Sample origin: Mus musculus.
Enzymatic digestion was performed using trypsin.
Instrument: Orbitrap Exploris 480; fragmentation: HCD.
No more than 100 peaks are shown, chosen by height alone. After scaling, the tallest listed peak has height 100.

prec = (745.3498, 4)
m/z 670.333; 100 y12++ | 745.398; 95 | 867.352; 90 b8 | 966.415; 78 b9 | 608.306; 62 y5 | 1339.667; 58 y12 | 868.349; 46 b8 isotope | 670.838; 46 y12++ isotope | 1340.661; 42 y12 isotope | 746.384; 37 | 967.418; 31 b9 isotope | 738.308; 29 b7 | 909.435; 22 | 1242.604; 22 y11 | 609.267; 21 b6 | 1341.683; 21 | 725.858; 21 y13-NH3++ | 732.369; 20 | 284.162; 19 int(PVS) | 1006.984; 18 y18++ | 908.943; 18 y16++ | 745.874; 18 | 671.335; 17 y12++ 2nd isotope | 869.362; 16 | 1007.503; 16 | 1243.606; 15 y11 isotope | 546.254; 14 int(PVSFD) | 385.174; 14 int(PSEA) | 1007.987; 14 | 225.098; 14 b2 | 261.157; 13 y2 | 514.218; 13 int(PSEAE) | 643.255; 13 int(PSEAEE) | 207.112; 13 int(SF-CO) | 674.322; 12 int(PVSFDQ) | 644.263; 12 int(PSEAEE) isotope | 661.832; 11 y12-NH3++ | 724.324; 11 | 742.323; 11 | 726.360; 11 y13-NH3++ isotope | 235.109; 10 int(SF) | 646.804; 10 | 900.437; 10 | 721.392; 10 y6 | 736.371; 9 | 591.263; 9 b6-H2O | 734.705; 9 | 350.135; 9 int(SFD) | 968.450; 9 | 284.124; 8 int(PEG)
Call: SHPSEAEEVPVSFDQPPEGTHLPSYNK (probable)
Mods: none
Molecular formula: C131H192N34O46
Cleavages seen: 11 of 26
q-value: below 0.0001
Observed mass: 2977.370 Da
Order not shown by the fragments: S1-H2, P3-A6, P10-V11, S12-Q15, P17-H21, P23-Y25, N26-K27